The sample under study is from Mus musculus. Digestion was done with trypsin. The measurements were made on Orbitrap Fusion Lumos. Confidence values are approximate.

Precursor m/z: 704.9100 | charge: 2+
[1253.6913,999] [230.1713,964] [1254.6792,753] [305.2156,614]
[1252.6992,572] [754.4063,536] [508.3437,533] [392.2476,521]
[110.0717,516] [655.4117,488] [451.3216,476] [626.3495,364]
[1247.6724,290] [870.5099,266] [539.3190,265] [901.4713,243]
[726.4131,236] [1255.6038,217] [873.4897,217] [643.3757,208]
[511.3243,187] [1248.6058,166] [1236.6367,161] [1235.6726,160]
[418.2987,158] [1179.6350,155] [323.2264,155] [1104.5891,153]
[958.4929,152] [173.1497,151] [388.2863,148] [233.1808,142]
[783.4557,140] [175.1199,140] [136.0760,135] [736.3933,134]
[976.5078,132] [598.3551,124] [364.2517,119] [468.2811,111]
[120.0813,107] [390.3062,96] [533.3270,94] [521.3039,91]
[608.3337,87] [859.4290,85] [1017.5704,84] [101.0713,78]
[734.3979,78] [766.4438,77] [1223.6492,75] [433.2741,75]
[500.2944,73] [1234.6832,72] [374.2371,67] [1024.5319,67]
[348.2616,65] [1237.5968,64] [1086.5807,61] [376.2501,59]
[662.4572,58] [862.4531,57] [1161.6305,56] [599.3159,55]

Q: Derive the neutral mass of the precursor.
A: Multiplying (m/z − 1.00728) by 2 gives a neutral mass of 1407.805 Da.

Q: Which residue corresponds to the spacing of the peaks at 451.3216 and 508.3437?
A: The interval measures 57.0221 and matches glycine (G), residue mass 57.0215.

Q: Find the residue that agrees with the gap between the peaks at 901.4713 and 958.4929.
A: The spacing comes out at 57.0216. That corresponds to glycine (G), residue mass 57.0215.

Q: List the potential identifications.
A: (+304.21)-SFSQFGK(+304.21)
Reliability: 99%

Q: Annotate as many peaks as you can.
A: 451.3216: y1, 508.3437: y2, 655.4117: y3, 870.5099: y5, 1017.5704: y6, 392.2476: b1, 539.3190: b2, 626.3495: b3, 754.4063: b4, 901.4713: b5, 958.4929: b6, 766.4438: y4-NH3, 521.3039: b2-H2O, 608.3337: b3-H2O, 736.3933: b4-H2O, 364.2517: a1, 511.3243: a2, 598.3551: a3, 726.4131: a4, 101.0713: Q immonium, 120.0813: F immonium, 305.2156: cleaved tag

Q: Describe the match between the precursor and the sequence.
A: The error is +3.3 ppm relative to the theoretical m/z of 704.9076.

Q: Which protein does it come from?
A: Heterogeneous nuclear ribonucleoprotein Q (Syncrip, Q7TMK9), residues 357 to 363.

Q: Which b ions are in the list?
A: b1, b2, b3, b4, b5 and b6.